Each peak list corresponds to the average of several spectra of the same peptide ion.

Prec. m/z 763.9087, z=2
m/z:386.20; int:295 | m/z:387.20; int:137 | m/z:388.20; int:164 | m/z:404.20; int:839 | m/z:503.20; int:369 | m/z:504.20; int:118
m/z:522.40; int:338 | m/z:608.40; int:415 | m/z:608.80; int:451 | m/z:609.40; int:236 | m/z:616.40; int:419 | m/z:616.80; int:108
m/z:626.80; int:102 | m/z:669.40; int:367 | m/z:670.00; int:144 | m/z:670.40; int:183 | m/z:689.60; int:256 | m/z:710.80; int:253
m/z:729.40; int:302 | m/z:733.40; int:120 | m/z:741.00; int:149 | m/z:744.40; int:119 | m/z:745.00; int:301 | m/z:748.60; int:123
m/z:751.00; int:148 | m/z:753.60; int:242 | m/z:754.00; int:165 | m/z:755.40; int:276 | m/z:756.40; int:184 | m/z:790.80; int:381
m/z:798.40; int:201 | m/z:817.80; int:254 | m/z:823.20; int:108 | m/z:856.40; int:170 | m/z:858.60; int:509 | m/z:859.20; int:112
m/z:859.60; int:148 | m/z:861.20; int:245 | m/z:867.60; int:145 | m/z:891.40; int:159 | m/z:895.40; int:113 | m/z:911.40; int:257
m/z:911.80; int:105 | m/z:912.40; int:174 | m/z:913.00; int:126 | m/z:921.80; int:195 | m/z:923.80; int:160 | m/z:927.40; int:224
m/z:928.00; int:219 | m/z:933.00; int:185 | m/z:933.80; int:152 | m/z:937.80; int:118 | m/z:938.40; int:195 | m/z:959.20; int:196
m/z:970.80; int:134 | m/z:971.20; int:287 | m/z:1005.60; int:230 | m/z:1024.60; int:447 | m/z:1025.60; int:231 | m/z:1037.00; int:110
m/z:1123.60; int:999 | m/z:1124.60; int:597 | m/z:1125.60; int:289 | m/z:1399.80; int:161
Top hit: Q(pyro)EAPLFELLVQEK (confident)
Modified residues: cyclisation to pyroglutamate on Q1
Calculated mass: 1525.8028 Da
Cleavages seen: 7 of 12
Fragment assignments: y3 +QEK 404.20; y4 +V 503.20; y5 +L 616.40; y6 +L 729.40; y7 +E 858.60; y8 +F 1005.60; y10++ +PL 608.80; b5 522.40; b6 +F 669.40; b7 +E 798.40; b8 +L 911.40; b9 +L 1024.60; b10 +V 1123.60; y3-H2O 386.20; b9 13C 1025.60; b10 13C 1124.60

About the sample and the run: The biological material was derived from Danio rerio. Peptide fragmentation: CID. Fragment masses are of low resolution, good to about 0.5 m/z.